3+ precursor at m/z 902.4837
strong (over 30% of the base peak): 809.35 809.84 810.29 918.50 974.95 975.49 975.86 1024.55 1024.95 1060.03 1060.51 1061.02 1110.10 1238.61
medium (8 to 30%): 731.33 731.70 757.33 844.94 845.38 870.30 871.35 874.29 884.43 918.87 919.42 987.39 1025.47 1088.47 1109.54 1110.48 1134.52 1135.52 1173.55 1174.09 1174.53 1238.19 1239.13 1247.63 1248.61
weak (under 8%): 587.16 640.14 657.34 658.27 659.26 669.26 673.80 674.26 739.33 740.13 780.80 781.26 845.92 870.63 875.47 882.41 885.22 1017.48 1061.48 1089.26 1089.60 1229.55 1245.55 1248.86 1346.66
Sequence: TEEQVAVIFAGVN[Deamidated]GYLDKLPVASVGK [0.90]
Modifications: deamidation on N13 | Elemental formula: C123H197N29O39 | Monoisotopic mass: 2704.4323 Da | Mass error: -1.1 ppm | Explained intensity: 41% | Bonds covered: 12 of 25
Matched peaks: 657.34 is y(7) | 1346.66 is y(13) | 673.80 is y(13)(2+) | 731.33 is y(14)(2+) | 809.84 is y(16)(2+) | 845.38 is y(17)(2+) | 918.50 is y(18)(2+) | 974.95 is y(19)(2+) | 1024.55 is y(20)(2+) | 1060.51 is y(21)(2+) | 1110.10 is y(22)(2+) | 1174.09 is y(23)(2+) | 1238.61 is y(24)(2+) | 587.16 is b(5) | 658.27 is b(6) | 757.33 is b(7) | 870.30 is b(8) | 1017.48 is b(9) | 1088.47 is b(10) | 739.33 is b(7)-H2O

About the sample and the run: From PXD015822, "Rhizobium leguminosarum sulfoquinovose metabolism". Origin (species): Rhizobium cf. leguminosarum. Enzymatic digestion was performed using trypsin. Instrument = LTQ Orbitrap Elite; fragmentation = CID. MS2 resolution: low (0.5 m/z tolerance).